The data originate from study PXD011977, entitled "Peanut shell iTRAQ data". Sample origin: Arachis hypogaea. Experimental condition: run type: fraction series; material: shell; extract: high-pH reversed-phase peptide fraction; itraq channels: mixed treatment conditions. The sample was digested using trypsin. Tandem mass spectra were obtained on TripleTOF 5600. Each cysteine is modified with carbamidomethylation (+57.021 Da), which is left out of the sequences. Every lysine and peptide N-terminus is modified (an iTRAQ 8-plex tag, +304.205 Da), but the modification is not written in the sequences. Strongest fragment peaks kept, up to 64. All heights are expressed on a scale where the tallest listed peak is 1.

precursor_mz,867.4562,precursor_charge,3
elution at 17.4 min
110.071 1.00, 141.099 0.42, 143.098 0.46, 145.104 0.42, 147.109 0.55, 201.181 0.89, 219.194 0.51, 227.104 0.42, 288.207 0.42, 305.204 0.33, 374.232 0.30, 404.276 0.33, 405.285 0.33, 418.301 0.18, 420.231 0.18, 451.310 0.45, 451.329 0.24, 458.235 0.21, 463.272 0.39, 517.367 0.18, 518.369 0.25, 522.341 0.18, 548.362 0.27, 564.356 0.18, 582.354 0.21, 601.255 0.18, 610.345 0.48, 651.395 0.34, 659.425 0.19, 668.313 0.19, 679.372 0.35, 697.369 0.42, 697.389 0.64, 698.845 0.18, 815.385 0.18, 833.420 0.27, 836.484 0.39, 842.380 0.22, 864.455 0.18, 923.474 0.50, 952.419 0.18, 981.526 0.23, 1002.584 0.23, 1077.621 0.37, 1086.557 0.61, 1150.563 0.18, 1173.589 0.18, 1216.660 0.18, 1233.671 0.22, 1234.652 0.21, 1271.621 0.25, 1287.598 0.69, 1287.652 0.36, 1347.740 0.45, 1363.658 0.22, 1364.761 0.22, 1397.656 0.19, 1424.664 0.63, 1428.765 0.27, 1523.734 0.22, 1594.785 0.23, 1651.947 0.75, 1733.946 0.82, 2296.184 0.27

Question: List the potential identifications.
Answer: SAFSPEYSNHVAAVANEAK
Estimated confidence: 0.99
Could also be: nothing close

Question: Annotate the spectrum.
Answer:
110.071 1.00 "Imm-H", 141.099 0.42 "?", 143.098 0.46 "?", 145.104 0.42 "?", 147.109 0.55 "?", 201.181 0.89 "?", 219.194 0.51 "?", 227.104 0.42 "?", 288.207 0.42 "?", 305.204 0.33 "?", 374.232 0.30 "?", 404.276 0.33 "?", 405.285 0.33 "?", 418.301 0.18 "?", 420.231 0.18 "?", 451.310 0.45 "y_1", 451.329 0.24 "?", 458.235 0.21 "?", 463.272 0.39 "?", 517.367 0.18 "?", 518.369 0.25 "?", 522.341 0.18 "?", 548.362 0.27 "?", 564.356 0.18 "?", 582.354 0.21 "a_3", 601.255 0.18 "?", 610.345 0.48 "b_3", 651.395 0.34 "y_3", 659.425 0.19 "?", 668.313 0.19 "?", 679.372 0.35 "b_4-H2O", 697.369 0.42 "?", 697.389 0.64 "b_4", 698.845 0.18 "?", 815.385 0.18 "?", 833.420 0.27 "b_13++", 836.484 0.39 "y_5", 842.380 0.22 "?", 864.455 0.18 "?", 923.474 0.50 "b_6", 952.419 0.18 "?", 981.526 0.23 "?", 1002.584 0.23 "?", 1077.621 0.37 "y_8", 1086.557 0.61 "b_7", 1150.563 0.18 "?", 1173.589 0.18 "b_8", 1216.660 0.18 "?", 1233.671 0.22 "?", 1234.652 0.21 "?", 1271.621 0.25 "?", 1287.598 0.69 "b_9", 1287.652 0.36 "?", 1347.740 0.45 "?", 1363.658 0.22 "?", 1364.761 0.22 "?", 1397.656 0.19 "?", 1424.664 0.63 "b_10", 1428.765 0.27 "?", 1523.734 0.22 "b_11", 1594.785 0.23 "b_12", 1651.947 0.75 "?", 1733.946 0.82 "?", 2296.184 0.27 "?"

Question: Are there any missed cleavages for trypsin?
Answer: Missed sites: 0.

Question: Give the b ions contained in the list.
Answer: b3, b4, b6, b7, b8, b9, b10, b11, b12 and b13.